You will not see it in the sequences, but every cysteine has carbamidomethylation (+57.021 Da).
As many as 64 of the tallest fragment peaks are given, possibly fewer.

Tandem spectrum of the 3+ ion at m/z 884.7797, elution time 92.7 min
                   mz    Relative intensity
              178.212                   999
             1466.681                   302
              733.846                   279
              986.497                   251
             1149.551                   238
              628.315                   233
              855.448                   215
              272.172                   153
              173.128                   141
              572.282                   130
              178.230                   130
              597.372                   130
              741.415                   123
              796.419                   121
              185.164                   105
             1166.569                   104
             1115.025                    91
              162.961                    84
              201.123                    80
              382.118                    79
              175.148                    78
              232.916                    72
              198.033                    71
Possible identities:
#1 EAEFLQK(gg)LLPGYYMNLNQNPR	high, 90%
Calculated mass: 2651.3166 Da
Mass error: +0.3 ppm
Share of listed intensity explained: 49%
Bond coverage: 7 of 20
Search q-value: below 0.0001
Measured neutral mass: 2651.317 Da
Ions assigned: 272.172 [y2], 572.282 [b5-H2O], 597.372 [internal LQK(gg)L], 628.315 [y5], 733.846 [y12++], 741.415 [y6], 855.448 [y7], 986.497 [y8], 1149.551 [y9], 1466.681 [y12]

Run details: The sample was prepared from Homo sapiens. Conditions of this sample: strain: HEK293T; material: cells; genotype: mysterin wild type overexpression; extract: K-ε-GG ubiquitin remnant peptide enrichment. The peptides result from digestion with trypsin. Peptides were fragmented with HCD and the spectra were recorded on Orbitrap Fusion Lumos.